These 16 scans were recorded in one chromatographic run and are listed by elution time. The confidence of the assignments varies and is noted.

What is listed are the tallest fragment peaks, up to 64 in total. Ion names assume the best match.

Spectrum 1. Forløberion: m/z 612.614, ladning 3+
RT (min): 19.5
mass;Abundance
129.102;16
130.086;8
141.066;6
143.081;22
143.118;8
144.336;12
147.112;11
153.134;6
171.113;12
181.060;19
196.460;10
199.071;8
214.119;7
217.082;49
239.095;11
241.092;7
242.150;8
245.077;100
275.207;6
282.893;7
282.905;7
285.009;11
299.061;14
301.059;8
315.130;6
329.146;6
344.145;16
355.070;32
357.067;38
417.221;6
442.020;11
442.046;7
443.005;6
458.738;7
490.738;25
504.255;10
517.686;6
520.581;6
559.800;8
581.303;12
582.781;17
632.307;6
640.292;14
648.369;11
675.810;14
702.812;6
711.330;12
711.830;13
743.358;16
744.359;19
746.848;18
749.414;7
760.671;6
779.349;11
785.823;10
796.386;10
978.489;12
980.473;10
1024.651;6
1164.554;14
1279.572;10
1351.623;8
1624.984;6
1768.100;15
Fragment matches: 245.077: b2 | 217.082: a2 | 746.848: y16^2 | 582.781: y12^2 | 129.102: y1-18 | 344.145: b3 | 1164.554: y12 | 675.810: y14^2 | 640.292: y13^2 | 711.830: y15^2+i | 978.489: y10 | 711.330: y15^2 | 648.369: y7 | 147.112: y1 | 1279.572: y13 | 796.386: y17^2 | 242.150: internal VAA | 130.086: y1-17 | 214.119: internal AAA | 749.414: y8 | 275.207: y2 | 315.130: internal AADG | 702.812: y15-17^2 | 329.146: internal AAAD
Proposed sequence: DEVAAADGENDTGSASAKK
How sure: secure, 99%
Elemental formula: C72H118N22O34 | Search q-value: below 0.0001 | Measured neutral mass: 1834.820 Da

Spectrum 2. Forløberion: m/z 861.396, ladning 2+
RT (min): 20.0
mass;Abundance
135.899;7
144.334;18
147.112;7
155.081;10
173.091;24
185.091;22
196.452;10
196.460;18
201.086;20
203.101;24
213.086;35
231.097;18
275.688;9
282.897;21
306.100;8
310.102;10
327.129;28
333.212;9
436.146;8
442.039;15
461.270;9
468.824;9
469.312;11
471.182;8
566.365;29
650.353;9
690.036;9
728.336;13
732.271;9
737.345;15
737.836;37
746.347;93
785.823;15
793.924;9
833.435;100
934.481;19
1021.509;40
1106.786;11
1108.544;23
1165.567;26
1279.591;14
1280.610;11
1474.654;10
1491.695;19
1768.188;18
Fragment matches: 833.435: y9 | 746.347: y16^2 | 1021.509: y11 | 737.836: y16-17^2 | 213.086: b2-18 | 327.129: internal PDN | 1165.567: y13 | 203.101: a2 | 1108.544: y12 | 185.091: internal PS | 1491.695: y16 | 934.481: y10 | 231.097: b2 | 737.345: y16-18^2 | 1474.654: y16-17 | 461.270: y5 | 333.212: y3 | 471.182: internal PDNGS | 147.112: y1
Proposed sequence: TEPDNGSSTPSSTGASVK
How sure: secure, 99%
Elemental formula: C68H112N20O32 | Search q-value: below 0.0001 | Measured neutral mass: 1720.777 Da

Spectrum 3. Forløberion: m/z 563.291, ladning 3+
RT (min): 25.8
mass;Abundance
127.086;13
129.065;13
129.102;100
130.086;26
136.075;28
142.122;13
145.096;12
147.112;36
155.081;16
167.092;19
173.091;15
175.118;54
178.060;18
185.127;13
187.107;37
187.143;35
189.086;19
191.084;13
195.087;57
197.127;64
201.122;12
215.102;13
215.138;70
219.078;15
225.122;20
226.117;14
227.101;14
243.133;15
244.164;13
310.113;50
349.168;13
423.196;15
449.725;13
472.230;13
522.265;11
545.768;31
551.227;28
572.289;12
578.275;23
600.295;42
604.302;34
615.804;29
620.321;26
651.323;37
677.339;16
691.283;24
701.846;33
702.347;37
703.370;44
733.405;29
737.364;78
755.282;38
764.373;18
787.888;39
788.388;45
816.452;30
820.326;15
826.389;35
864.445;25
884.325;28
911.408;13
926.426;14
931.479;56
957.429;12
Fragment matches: 737.364: y13^2 | 215.138: b2 | 197.127: b2-18 | 175.118: y1 | 788.388: y14^2+i | 787.888: y14^2 | 651.323: y11^2 | 702.347: y12^2+i | 187.143: a2 | 701.846: y12^2 | 615.804: y10^2 | 926.426: y7-17 | 472.230: y7^2 | 572.289: y9^2
Proposed sequence: ITATASVTPEQERER
How sure: secure, 99%
Elemental formula: C69H118N22O27 | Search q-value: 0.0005 | Measured neutral mass: 1686.851 Da

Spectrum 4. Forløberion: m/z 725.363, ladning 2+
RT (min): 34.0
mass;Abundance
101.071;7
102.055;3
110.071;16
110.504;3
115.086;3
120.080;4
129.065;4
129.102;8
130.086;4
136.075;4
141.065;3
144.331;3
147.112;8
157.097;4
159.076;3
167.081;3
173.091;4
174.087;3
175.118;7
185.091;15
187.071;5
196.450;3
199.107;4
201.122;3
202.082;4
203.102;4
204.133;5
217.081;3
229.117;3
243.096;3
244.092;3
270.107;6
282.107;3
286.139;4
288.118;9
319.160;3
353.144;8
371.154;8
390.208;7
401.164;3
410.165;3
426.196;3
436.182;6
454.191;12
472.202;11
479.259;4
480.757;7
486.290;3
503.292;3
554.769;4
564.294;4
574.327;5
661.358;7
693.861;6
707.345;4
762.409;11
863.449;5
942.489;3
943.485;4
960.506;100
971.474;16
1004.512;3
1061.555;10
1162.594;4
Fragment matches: 960.506: y10 | 185.091: internal TT-18 | 472.202: b5-18 | 762.409: y8 | 1061.555: y11 | 288.118: b3 | 371.154: b4-18 | 390.208: y4 | 661.358: y7 | 480.757: y10^2 | 101.071: internal AG-28 | 175.118: y1 | 270.107: b3-18 | 574.327: y6 | 187.071: b2 | 863.449: y9 | 203.102: internal TT | 129.065: internal AG | 1162.594: y12 | 199.107: internal TP | 943.485: y10-17 | 942.489: y10-18 | 217.081: internal DT | 201.122: internal IS | 503.292: y5 | 159.076: a2
Proposed sequence: ADTTTPTTSAISAGR
How sure: secure, 99%
Elemental formula: C58H100N18O25 | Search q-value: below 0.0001 | Measured neutral mass: 1448.711 Da

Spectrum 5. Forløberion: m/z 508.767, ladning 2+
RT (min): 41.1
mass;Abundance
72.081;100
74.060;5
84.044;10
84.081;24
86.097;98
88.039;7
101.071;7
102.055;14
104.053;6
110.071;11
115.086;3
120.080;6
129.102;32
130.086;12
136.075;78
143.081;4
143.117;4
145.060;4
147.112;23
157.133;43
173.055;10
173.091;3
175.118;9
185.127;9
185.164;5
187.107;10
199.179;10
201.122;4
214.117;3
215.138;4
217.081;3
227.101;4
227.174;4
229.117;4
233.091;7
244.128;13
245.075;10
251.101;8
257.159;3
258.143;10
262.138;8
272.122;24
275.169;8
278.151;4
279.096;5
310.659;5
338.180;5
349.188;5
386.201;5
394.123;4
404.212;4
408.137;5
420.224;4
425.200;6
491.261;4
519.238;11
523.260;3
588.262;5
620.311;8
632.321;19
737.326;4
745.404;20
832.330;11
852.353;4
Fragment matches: 72.081: immonium V | 86.097: immonium L/I | 129.102: y1-18 | 272.122: b3 | 84.081: immonium K-17 | 147.112: y1 | 745.404: y6 | 632.321: y5 | 102.055: immonium E | 244.128: a3 | 130.086: y1-17 | 519.238: y4 | 84.044: immonium E-18 | 173.055: b2 | 258.143: y2-17 | 245.075: internal DE | 199.179: internal IL-28 | 275.169: y2 | 88.039: a1 | 101.071: immonium Q | 386.201: y3-18 | 404.212: y3 | 145.060: a2 | 227.174: internal IL | 229.117: internal LD | 201.122: internal LD-28 | 257.159: y2-18 | 217.081: internal DE-28
Proposed sequence: DGVILDEQK
How sure: uncertain, 50%
Close rivals: DGVIIDEQK [uncertain, 50%]
Measured neutral mass: 1015.519 Da
Probably mixed in: YDDMAAAMK (2+), giving 278.151: y2 | 279.096: b2 | 349.188: y3 | 394.123: b3 | 420.224: y4 | 491.261: y5 | 737.326: y7 | 852.353: y8

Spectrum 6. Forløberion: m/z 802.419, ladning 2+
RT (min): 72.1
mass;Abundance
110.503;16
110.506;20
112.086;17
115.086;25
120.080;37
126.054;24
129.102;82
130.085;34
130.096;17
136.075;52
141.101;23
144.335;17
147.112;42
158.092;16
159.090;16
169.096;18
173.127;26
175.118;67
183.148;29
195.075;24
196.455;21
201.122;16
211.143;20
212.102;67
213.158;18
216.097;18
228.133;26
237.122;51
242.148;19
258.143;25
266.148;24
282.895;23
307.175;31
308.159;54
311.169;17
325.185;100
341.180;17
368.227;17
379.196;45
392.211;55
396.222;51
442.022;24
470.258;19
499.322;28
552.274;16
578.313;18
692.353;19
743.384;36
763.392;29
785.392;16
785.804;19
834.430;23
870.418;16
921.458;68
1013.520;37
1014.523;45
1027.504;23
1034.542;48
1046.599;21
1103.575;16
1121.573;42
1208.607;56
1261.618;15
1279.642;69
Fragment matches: 325.185: b3 | 129.102: y1-18 | 1279.642: y14 | 921.458: y10 | 212.102: b2 | 1208.607: y13 | 392.211: y4 | 308.159: b3-17 | 396.222: b4 | 1034.542: y11 | 379.196: b4-17 | 147.112: y1 | 1121.573: y12 | 130.085: y1-17 | 307.175: b3-18 | 183.148: internal PL-28 | 763.392: y8 | 173.127: internal SL-28 | 195.075: b2-17 | 834.430: y9 | 211.143: internal PL | 692.353: y7 | 578.313: y6 | 368.227: a4 | 201.122: internal SL | 552.274: b6-18
Proposed sequence: NPLASSLSAANSVSTGK
How sure: secure, 99%
Elemental formula: C66H114N20O26 | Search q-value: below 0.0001 | Measured neutral mass: 1602.823 Da

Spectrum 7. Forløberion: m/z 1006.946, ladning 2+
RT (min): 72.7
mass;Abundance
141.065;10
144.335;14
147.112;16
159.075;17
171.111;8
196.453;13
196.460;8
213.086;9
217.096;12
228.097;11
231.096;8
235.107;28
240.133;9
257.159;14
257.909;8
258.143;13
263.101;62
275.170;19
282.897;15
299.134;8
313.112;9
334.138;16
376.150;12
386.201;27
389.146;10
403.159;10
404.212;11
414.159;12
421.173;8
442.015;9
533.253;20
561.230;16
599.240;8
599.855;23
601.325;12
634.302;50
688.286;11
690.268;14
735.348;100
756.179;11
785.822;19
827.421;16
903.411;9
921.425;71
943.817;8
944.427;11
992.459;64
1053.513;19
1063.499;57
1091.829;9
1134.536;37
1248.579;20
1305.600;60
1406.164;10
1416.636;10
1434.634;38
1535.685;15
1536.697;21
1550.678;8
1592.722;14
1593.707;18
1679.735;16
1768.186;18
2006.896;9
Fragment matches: 735.348: y6 | 921.425: y7 | 992.459: y8 | 263.101: b2 | 1305.600: y12 | 1063.499: y9 | 634.302: y5 | 1434.634: y13 | 1134.536: y10 | 235.107: a2 | 386.201: y3-18 | 1536.697: y14+i | 1248.579: y11 | 533.253: y4 | 275.170: y2 | 159.075: internal AS | 1679.735: y16 | 561.230: b6-18 | 147.112: y1 | 334.138: b3 | 1535.685: y14 | 690.268: b7-18 | 1592.722: y15 | 257.159: y2-18 | 258.143: y2-17 | 404.212: y3 | 403.159: b4-18 | 1416.636: y13-18 | 141.065: internal AS-18 | 213.086: internal TE-18 | 903.411: y7-18 | 231.096: internal TE | 421.173: b4
Proposed sequence: FDASGTEGNAAAWTTEEQK
How sure: secure, 99%
Elemental formula: C85H125N23O34 | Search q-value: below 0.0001 | Measured neutral mass: 2011.877 Da

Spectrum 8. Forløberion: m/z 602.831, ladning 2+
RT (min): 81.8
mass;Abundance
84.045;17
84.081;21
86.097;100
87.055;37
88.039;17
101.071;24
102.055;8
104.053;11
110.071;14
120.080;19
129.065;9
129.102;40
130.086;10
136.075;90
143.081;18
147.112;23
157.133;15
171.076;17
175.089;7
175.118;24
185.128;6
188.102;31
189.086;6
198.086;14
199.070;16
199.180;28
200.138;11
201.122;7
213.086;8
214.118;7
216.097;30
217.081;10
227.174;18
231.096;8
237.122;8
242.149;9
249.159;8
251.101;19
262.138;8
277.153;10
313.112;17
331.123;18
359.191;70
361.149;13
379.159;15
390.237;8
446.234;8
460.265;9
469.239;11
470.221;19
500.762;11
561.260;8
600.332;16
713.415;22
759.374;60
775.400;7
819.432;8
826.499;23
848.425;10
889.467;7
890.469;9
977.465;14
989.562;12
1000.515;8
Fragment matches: 86.097: immonium L/I | 129.102: y1-18 | 87.055: immonium N | 188.102: a3 | 216.097: b3 | 147.112: y1 | 84.081: immonium K-17 | 331.123: internal SEN | 313.112: internal SEN-18 | 84.045: immonium E-18 | 600.332: b7 | 198.086: b3-18 | 989.562: y9 | 469.239: b6-18 | 130.086: y1-17 | 242.149: internal GAI | 102.055: immonium E
Proposed sequence: SGAISAIKSENK
How sure: probable, 90%
Elemental formula: C50H89N15O19 | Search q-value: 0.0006 | Measured neutral mass: 1203.647 Da

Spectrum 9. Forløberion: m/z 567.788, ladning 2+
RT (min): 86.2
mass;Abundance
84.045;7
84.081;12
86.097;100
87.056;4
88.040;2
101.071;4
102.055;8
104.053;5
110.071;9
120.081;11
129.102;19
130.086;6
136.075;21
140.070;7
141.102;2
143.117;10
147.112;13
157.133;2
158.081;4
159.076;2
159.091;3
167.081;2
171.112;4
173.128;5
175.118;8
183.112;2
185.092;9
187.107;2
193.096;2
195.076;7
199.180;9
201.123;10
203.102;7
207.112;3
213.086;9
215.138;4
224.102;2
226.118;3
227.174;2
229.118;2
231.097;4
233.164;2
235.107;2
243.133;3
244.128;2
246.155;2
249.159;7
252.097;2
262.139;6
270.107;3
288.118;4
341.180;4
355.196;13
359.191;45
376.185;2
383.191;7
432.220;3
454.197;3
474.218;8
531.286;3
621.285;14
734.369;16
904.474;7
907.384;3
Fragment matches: 86.097: immonium L/I | 359.191: y3 | 129.102: y1-18 | 734.369: y6 | 621.285: y5 | 147.112: y1 | 84.081: immonium K-17 | 120.081: immonium F | 143.117: internal GL-28 | 213.086: b2-18 | 199.180: internal LL-28 | 102.055: a1 | 474.218: y4 | 84.045: immonium E-18 | 904.474: y8 | 383.191: b4-18 | 203.102: a2 | 130.086: y1-17 | 262.139: y2 | 288.118: b3 | 231.097: b2 | 341.180: y3-18 | 171.112: internal GL | 270.107: b3-18 | 88.040: immonium D | 227.174: internal LL | 244.128: y2-18 | 159.076: internal TG | 376.185: internal LFD
Proposed sequence: ETGLLFDPDK
How sure: secure, 99%
Elemental formula: C51H79N11O18 | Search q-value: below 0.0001 | Measured neutral mass: 1133.561 Da

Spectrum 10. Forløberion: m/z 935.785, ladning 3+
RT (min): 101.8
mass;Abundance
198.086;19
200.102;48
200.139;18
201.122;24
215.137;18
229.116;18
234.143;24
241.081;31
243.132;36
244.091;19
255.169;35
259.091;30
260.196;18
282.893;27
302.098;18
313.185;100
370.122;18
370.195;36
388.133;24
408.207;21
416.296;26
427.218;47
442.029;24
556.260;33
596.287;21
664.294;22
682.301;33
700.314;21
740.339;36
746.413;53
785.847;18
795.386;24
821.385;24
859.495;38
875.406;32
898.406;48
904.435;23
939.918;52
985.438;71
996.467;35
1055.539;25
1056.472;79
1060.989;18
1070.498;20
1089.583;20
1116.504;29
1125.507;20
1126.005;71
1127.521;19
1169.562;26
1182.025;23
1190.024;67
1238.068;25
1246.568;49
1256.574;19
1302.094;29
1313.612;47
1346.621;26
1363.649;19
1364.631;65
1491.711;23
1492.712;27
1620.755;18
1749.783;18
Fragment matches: 313.185: b3 | 1126.005: y18^2+i | 1190.024: y19^2 | 746.413: y6 | 939.918: y15^2 | 1246.568: y20^2 | 200.102: internal AQ | 1313.612: b11 | 859.495: y7 | 243.132: internal LE | 996.467: y16^2 | 875.406: y14^2 | 241.081: internal EE-18 | 259.091: internal EE | 1116.504: y18-18^2 | 1302.094: y21-17^2 | 1492.712: y12+i | 416.296: y3 | 1346.621: y11-17 | 1238.068: y20-17^2 | 795.386: b7-18 | 388.133: internal EEE | 1491.711: y12 | 1089.583: y9 | 1125.507: y18^2 | 1363.649: y11 | 1060.989: y17^2 | 200.139: y3-17^2 | 1620.755: y13 | 370.122: internal EEE-18 | 215.137: internal LT | 1749.783: y14 | 260.196: y2
Proposed sequence: IAQLEEELEEEQC(cam)NTELTNDRLK at M+1
How sure: probable, 90%
Elemental formula: C115H190N32O47S | Measured neutral mass: 2804.333 Da (M+1 peak)

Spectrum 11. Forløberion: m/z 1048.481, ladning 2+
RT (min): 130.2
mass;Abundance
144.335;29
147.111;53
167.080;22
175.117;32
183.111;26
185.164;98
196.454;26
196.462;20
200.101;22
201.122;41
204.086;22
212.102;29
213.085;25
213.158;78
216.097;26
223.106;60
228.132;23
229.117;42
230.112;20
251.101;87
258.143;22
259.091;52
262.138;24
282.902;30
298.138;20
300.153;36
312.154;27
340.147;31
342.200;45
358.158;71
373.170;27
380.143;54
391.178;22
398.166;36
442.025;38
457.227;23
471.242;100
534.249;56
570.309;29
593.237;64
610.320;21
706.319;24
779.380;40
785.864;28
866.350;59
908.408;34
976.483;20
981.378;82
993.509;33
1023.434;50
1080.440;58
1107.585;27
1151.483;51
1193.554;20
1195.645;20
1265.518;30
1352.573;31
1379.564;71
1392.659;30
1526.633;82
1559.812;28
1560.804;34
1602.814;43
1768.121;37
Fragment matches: 471.242: b4 | 185.164: a2 | 1526.633: y13 | 981.378: y8 | 213.158: b2 | 1379.564: y12 | 358.158: internal VEE | 593.237: y5 | 866.350: y7 | 1080.440: y9 | 147.111: y1 | 1151.483: y10 | 342.200: b3 | 340.147: internal VEE-18 | 1265.518: y11 | 570.309: b5 | 373.170: y3-18 | 706.319: y6 | 262.138: y2 | 457.227: internal VEEV | 391.178: y3
Proposed sequence: LVEEVFNNAVDC(cam)LSDEDK
How sure: secure, 99%
Elemental formula: C88H138N22O35S | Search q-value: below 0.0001 | Measured neutral mass: 2094.947 Da

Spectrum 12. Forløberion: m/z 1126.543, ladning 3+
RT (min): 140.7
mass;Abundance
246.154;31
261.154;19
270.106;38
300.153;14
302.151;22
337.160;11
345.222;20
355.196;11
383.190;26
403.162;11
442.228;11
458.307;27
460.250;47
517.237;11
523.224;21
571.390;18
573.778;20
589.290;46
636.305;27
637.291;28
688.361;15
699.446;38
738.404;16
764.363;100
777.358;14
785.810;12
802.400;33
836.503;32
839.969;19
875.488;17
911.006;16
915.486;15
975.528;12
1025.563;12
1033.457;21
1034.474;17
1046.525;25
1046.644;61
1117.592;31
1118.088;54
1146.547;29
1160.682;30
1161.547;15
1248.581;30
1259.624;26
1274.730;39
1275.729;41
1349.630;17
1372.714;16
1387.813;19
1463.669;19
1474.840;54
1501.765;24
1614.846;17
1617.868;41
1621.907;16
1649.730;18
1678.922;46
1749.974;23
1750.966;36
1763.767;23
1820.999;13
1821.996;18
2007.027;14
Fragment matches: 764.363: b7 | 460.250: y4 | 589.290: y5 | 270.106: internal PGD | 802.400: y7 | 1248.581: y11 | 1146.547: b11 | 636.305: b6 | 383.190: internal PGDI | 1259.624: b12 | 1046.525: y9 | 1501.765: b14 | 1763.767: y16 | 1033.457: b10 | 523.224: b5 | 573.778: b11^2 | 261.154: y2 | 1463.669: y13 | 1649.730: y15 | 1614.846: b15 | 1349.630: y12 | 1372.714: b13 | 1161.547: y10 | 688.361: y6 | 915.486: y8 | 300.153: internal ADL | 517.237: b10^2 | 337.160: b3
Proposed sequence: AHQADLQPGDIILEINGENTSDMLNVEAQNK
How sure: secure, 99%
Elemental formula: C141H229N41O53S | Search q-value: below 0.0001 | Measured neutral mass: 3376.607 Da

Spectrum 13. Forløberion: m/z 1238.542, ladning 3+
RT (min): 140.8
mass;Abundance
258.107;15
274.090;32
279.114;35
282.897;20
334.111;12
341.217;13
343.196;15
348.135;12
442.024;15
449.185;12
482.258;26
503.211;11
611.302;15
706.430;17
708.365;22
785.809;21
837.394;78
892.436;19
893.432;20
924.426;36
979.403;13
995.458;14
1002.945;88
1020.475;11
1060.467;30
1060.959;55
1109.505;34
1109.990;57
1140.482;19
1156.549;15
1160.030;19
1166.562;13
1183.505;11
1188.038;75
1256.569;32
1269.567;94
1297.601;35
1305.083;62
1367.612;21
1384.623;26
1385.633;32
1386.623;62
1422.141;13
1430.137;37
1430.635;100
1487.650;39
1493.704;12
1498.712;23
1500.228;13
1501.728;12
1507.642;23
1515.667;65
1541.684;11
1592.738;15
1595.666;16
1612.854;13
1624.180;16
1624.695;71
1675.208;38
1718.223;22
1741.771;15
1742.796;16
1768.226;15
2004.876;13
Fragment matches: 1430.635: y25^2+i | 1269.567: y22^2 | 1002.945: y17^2 | 837.394: y7 | 1188.038: y21^2 | 1515.667: y27^2 | 1386.623: y24^2 | 1305.083: y23^2 | 1109.990: y19^2 | 1060.959: y18^2+i | 1430.137: y25^2 | 1297.601: y11 | 279.114: b2 | 1060.467: y18^2 | 708.365: y6 | 1718.223: y31^2 | 1624.180: y29^2 | 1595.666: y28^2 | 1166.562: y10 | 2004.876: y17 | 348.135: b3-18 | 449.185: b4-18 | 1541.684: y13
Proposed sequence: MFSTGC(cam)GNSYAYGVVDSGYREDMTVEEAYELGR
How sure: probable, 90%
Elemental formula: C158H233N41O57S3 | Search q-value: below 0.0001 | Measured neutral mass: 3712.604 Da

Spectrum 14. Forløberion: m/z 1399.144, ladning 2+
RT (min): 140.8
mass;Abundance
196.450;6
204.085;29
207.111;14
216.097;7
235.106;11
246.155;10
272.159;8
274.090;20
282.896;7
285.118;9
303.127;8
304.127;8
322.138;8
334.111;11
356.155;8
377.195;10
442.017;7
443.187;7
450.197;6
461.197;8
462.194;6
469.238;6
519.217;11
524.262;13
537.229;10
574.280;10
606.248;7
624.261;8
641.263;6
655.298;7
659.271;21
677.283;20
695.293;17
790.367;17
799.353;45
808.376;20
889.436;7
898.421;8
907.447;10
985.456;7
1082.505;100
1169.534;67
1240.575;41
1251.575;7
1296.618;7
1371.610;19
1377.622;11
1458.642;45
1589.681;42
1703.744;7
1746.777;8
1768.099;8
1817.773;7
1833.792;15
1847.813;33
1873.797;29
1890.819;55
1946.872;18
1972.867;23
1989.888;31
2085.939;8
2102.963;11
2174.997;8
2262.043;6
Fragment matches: 1082.505: y10 | 1169.534: y11 | 799.353: y7 | 1458.642: y14 | 1589.681: y15 | 1240.575: y12 | 677.283: b7-18 | 808.376: b8 | 1371.610: y13 | 695.293: b7 | 790.367: b8-18 | 207.111: a2 | 524.262: y4 | 519.217: b5-18 | 235.106: b2 | 907.447: b9 | 246.155: y2 | 537.229: b5 | 377.195: y3 | 285.118: internal SSQ-18 | 624.261: b6 | 303.127: internal SSQ | 322.138: b3 | 272.159: internal SAI | 304.127: b3-18 | 898.421: y8 | 655.298: y5 | 216.097: internal SQ | 889.436: b9-18 | 606.248: b6-18 | 985.456: y9 | 450.197: internal FSSQ
Proposed sequence: SFSSQSAIVGSRMSMASPSVGSMFMAR at M+1
How sure: probable, 90%
Elemental formula: C116H190N34O38S4 | Measured neutral mass: 2796.273 Da (M+1 peak)

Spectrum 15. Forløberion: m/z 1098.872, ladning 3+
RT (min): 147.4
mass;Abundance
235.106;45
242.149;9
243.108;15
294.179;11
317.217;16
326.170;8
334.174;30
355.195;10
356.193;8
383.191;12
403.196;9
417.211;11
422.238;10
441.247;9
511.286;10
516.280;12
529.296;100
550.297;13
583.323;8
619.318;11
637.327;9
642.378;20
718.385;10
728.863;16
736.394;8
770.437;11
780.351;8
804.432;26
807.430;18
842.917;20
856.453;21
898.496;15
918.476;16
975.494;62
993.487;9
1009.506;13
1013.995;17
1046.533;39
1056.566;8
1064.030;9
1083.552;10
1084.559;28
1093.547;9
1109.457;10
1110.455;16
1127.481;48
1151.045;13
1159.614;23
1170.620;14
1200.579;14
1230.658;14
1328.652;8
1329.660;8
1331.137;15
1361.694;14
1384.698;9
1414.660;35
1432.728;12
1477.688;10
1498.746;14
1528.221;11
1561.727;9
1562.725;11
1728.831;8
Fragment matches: 975.494: y9 | 1127.481: b11 | 1046.533: y10 | 1084.559: y21^2 | 804.432: y7 | 1159.614: y11 | 918.476: y8 | 1110.455: b11-17 | 243.108: internal AGN | 1230.658: y12 | 1361.694: y13 | 550.297: internal PPINQ | 1432.728: y14 | 422.238: internal PPIN | 637.327: internal PPINQS | 242.149: internal IAG | 356.193: internal INQ
Proposed sequence: TGGPEDDLENVPPINQSVAMAIAGNPFNTLGR
How sure: probable, 90%
Elemental formula: C141H224N40O49S | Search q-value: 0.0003 | Measured neutral mass: 3293.594 Da
Probably mixed in: SLSTEGLKPMFHQLDINDVNSITTAAAFFK (3+), giving 294.179: y2 | 441.247: y3 | 583.323: y5 | 856.453: y8 | 1056.566: y10 | 1328.652: b12 | 1384.698: y13 | 1498.746: y14

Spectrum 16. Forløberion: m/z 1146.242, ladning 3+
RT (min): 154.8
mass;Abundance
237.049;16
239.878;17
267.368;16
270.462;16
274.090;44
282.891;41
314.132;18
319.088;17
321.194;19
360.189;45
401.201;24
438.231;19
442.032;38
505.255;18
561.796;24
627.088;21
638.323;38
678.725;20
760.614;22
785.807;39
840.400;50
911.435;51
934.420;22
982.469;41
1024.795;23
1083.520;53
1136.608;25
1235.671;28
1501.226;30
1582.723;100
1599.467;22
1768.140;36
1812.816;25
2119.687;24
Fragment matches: 1582.723: y14 | 1083.520: y10 | 911.435: y8 | 840.400: y7 | 982.469: y9 | 638.323: y5 | 1235.671: b11 | 1136.608: b10 | 1812.816: y16 | 314.132: internal PES
Proposed sequence: IIPALANWEQVLYLTEPESWTAAAMYQATR
How sure: probable, 90%
Elemental formula: C158H238N38O46S | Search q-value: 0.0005 | Measured neutral mass: 3435.704 Da

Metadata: Biological source: Sparus aurata. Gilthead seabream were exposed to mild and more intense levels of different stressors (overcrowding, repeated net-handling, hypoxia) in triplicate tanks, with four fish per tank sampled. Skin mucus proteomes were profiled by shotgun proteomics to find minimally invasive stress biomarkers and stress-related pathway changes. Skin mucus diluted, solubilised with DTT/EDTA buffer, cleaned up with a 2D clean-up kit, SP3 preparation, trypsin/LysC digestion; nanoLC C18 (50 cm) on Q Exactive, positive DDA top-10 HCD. Conditions of this sample: material: skin mucus; treatment: hypoxia. Protein digestion was performed with trypsin. The mass spectrometer used for acquisition was Q Exactive.